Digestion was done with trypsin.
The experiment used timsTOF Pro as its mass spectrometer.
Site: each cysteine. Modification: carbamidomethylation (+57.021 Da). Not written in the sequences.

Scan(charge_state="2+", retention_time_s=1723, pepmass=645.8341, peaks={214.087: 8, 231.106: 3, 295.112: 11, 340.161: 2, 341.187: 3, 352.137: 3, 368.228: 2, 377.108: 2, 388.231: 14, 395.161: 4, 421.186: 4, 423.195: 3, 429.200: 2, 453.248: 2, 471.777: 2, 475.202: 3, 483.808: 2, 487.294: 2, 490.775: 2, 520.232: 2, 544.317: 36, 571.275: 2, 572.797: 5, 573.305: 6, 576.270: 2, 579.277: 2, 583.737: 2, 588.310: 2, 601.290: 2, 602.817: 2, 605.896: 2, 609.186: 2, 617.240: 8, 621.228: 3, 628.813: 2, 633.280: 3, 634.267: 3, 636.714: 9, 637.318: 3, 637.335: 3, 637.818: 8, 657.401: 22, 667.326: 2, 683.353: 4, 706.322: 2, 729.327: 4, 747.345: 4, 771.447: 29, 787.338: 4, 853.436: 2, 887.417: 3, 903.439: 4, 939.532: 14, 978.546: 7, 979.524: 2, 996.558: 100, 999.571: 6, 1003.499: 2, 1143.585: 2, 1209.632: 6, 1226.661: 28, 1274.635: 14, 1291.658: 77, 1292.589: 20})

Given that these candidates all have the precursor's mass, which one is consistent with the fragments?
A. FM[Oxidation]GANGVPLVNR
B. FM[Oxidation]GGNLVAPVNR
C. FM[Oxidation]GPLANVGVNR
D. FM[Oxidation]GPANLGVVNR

D, namely FM[Oxidation]GPANLGVVNR. Matching b and y ions: 7 for A, 7 for B, 9 for C and 14 for D.

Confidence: almost certain
Interpreted peaks:
* 295.112 = b2
* 340.161 = internal GPAN
* 352.137 = b3
* 388.231 = y3
* 453.248 = internal PANLG
* 487.294 = y4
* 520.232 = b5
* 544.317 = y5
* 617.240 = b6-NH3
* 634.267 = b6
* 637.318 = prec-NH3++
* 657.401 = y6
* 683.353 = b7-CH4SO
* 729.327 = b7-H2O
* 747.345 = b7
* 771.447 = y7
* 787.338 = b8-NH3
* 903.439 = b9
* 939.532 = y9
* 979.524 = y10-NH3
* 996.558 = y10
* 1143.585 = y11